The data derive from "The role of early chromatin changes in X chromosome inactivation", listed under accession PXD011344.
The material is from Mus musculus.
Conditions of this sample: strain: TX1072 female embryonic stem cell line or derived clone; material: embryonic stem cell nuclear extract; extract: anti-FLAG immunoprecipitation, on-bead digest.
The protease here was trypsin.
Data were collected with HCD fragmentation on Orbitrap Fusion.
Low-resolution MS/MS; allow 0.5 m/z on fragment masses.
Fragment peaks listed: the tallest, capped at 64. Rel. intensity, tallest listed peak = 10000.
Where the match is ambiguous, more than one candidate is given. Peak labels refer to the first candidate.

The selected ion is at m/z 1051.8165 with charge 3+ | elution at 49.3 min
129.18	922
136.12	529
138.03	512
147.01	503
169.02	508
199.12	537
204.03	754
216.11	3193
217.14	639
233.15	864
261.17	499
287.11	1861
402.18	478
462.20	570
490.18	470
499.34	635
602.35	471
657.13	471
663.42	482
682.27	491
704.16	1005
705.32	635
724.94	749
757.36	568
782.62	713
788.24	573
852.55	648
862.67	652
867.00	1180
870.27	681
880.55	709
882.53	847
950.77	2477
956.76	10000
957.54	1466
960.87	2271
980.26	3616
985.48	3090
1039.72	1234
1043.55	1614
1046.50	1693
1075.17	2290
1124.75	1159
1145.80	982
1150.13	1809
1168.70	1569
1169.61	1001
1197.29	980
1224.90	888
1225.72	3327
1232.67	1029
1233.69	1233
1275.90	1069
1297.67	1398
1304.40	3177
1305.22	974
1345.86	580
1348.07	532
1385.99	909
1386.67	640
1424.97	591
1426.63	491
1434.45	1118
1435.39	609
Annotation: y4 at 462.20, y8 at 882.53, y9(2+) +D at 499.34, y11 +GN at 1168.70, y12 +E at 1297.67, y13 +E at 1426.63, y14(2+) +H at 782.62, y17(2+) +EQV at 960.87, y20(2+) +SAA at 1075.17, y21(2+) +V at 1124.75, y24(2+) +GGS at 1224.90, y25(2+) +T at 1275.90, y26(2+) +G at 1304.40, y27(2+) +Y at 1385.99, y28(2+) +P at 1434.45, y28(3+) at 956.76, y29(3+) +A at 980.26, b2 +SQ at 216.11, b3 +A at 287.11, b2-NH3 at 199.12, imm(Y) at 136.12, y11+i at 1169.61
Candidates:
- SQAPYGTGGSVSAAEQVHEEGNDSSFVSLSR (99%)
Theoretical neutral mass: 3152.4283 Da; Error: -0.2 ppm; Bonds covered: 16 of 30; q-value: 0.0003; Species: Mus musculus; Neutral mass: 3152.428 Da; Stretches of unproven order: S1-Q2, G8-S10, S12-A14, E15-V17, G21-N22, S24-V27, S28-R31